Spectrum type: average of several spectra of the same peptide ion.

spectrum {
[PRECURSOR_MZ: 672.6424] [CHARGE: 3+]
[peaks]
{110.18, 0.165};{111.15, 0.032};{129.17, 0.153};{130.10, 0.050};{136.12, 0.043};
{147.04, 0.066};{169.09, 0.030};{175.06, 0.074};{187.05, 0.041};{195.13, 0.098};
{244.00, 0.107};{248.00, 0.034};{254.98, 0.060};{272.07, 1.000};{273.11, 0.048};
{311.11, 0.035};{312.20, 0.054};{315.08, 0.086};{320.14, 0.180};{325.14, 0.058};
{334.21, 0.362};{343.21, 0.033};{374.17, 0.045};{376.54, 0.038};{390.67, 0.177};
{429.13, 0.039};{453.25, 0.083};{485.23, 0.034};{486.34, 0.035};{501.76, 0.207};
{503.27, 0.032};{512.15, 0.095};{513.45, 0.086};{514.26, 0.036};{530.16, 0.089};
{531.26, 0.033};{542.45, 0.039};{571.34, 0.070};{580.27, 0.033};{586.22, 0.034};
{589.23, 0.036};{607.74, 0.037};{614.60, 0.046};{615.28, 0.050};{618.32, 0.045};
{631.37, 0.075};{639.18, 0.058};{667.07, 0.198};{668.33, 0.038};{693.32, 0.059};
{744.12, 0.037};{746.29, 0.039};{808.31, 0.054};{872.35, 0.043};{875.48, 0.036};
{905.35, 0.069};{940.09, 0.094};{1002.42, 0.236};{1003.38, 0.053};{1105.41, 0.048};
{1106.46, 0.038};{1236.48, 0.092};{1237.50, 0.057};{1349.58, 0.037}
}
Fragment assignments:
| m/z | ion |
|---|---|
| 147.04 | y(1) |
| 374.17 | y(3) |
| 503.27 | y(4) |
| 631.37 | y(5) |
| 746.29 | y(6) |
| 875.48 | y(7) |
| 1105.41 | y(9) |
| 1236.48 | y(10) |
| 1349.58 | y(11) |
| 940.09 | y(16)^2+ |
| 195.13 | b(2) |
| 429.13 | b(4) |
| 530.16 | b(5) |
| 334.21 | b(6)^2+ |
| 390.67 | b(7)^2+ |
| 513.45 | b(9)^2+ |
| 571.34 | b(10)^2+ |
| 693.32 | b(12)^2+ |
| 129.17 | y(1)-H2O |
| 485.23 | y(4)-H2O |
| 248.00 | b(3)-H2O |
| 512.15 | b(5)-H2O |
| 136.12 | immonium Y |
| 531.26 | b(5) 13C |
| 1106.46 | y(9) 13C |
| 1237.50 | y(10) 13C |
Proposed peptide: HGAYTHLMDDEDKENLK
Estimated probability: 0.99
Modified residues: none
Molecular formula: C85H130N24O31S
Cleavages seen: 14 of 16

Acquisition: The biological material was derived from Zea mays. Fragmentation mode: HCD. MS2 resolution: low (0.5 m/z tolerance).